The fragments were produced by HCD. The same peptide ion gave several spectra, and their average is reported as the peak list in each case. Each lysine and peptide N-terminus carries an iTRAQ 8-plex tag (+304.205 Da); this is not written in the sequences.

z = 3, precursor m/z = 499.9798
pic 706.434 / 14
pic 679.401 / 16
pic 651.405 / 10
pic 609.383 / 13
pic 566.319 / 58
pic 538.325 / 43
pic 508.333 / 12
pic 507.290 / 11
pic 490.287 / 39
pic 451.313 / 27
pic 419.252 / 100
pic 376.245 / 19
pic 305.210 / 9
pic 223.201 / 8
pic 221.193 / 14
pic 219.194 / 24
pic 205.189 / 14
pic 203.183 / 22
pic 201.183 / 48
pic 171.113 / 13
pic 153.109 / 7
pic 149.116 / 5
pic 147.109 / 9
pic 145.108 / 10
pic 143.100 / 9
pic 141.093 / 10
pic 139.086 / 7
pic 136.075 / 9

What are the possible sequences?
NFLLPTGK
Confidence: confident, 99%
Also possible: none close

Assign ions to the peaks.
[(451.313, "y1"), (508.333, "y2"), (609.383, "y3"), (706.434, "y4"), (419.252, "b1"), (566.319, "b2"), (679.401, "b3"), (538.325, "a2"), (651.405, "a3"), (305.210, "tag ion")]

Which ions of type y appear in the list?
y1, y2, y3 and y4.

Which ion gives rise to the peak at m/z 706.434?
The ion at m/z 706.434 is y4, corresponding to the last 4 residues (PTGK), charge 1+.